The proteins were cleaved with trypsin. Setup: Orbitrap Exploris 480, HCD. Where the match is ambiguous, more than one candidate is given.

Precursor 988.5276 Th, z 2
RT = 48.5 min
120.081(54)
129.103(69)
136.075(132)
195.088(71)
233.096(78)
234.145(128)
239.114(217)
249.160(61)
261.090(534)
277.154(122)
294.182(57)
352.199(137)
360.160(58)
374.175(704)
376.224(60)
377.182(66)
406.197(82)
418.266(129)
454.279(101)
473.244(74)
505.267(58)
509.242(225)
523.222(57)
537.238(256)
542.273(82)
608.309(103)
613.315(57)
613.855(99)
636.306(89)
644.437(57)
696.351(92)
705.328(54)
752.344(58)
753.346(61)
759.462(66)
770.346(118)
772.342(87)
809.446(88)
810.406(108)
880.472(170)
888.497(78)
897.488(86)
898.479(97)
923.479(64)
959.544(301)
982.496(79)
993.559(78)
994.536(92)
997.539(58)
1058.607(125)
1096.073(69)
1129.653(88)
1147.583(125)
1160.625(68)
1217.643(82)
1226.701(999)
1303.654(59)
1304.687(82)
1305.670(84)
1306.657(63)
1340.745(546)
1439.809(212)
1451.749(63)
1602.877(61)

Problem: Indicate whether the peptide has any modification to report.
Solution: Negative.

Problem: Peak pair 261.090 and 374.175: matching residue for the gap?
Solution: Subtraction gives 113.085, which matches the residue mass of leucine or isoleucine (L/I) (113.084).

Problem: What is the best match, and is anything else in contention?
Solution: MELYVNPAVAEDLIAISK
Estimated probability: 99%

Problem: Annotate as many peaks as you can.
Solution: y12 at 1226.701 | b3 at 374.175 | y13 at 1340.745 | b2 at 261.090 | y9 at 959.544 | b4 at 537.238 | a4 at 509.242 | y14 at 1439.809 | Imm-Y at 136.075 | y4 at 418.266 | y2 at 234.145 | y10 at 1058.607 | LY internal at 277.154 | a5 at 608.309 | y12 2+ at 613.855 | b5 at 636.306 | y11 at 1129.653 | ELY internal at 406.197 | a2 at 233.096 | y8 at 888.497 | y1-H2O at 129.103 | YVN internal at 377.182 | y7 at 759.462 | y15 at 1602.877 | LY-CO internal at 249.160 | LYV internal at 376.224 | ELYV internal at 505.267 | y6 at 644.437

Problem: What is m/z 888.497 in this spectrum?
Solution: Peak at m/z 888.497, assigned y8: the last 8 residues (EDLIAISK), charge 1+.

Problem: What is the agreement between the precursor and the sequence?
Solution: The mass error is +3.6 ppm, as the calculated m/z is 988.5241.